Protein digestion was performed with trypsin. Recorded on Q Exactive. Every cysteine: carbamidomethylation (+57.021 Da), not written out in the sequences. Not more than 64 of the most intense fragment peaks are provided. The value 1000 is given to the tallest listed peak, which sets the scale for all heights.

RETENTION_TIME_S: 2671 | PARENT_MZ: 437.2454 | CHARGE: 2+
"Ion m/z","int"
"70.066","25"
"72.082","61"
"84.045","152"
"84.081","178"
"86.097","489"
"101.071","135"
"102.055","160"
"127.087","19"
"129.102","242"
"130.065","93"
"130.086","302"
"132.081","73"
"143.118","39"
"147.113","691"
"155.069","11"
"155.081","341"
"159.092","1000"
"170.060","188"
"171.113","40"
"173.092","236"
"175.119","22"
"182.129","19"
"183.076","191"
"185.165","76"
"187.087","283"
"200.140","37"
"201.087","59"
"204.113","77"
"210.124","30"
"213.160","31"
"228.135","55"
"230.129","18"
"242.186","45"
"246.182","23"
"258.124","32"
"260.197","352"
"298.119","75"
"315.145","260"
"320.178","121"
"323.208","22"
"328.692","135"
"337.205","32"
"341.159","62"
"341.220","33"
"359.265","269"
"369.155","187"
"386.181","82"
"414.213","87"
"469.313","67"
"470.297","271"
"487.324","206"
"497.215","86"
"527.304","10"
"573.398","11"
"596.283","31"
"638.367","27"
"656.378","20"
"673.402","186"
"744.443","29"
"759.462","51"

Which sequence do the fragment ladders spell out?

Precursor m/z 437.2454 at 2+ works out to 872.476 Da neutral mass.

Take water plus a proton (19.018) as the start and read the y series from the C-terminus:
y1 147.113: +128.095 = K
y2 260.197: +113.084 = L/I
y3 359.265: +99.068 = V
y4 487.324: +128.059 = Q
y5 673.402: +186.078 = W
y6 744.443: +71.041 = A
Remainder from the last y ion to MH+: 129.04 = E

The peptide that matches is EAWQVLK, with a calculated mass of 872.476 Da. Caveat: nothing in these steps tells L from I.

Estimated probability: 99%
Annotation:
y1 147.113
y2 260.197
y3 359.265
y4 487.324
y5 673.402
y5^2 337.205
y6 744.443
b2 201.087
y1-H2O 129.102
y1-NH3 130.086
y2-H2O 242.186
y4-H2O 469.313
y4-NH3 470.297
y5-NH3 656.378
y5-NH3^2 328.692
b2-H2O 183.076
b3-H2O 369.155
b4-H2O 497.215
b5-H2O 596.283
a1 102.055
a2 173.092
internal VL-CO 185.165
internal QV-CO 200.140
internal VL 213.160
internal QV 228.135
internal AW-CO 230.129
internal AW 258.124
internal WQ 315.145
internal QVL 341.220
internal AWQ 386.181
internal WQV 414.213
immonium V 72.082
immonium E-H2O 84.045
immonium K-NH3 84.081
immonium L/I 86.097
immonium Q 101.071
immonium W 159.092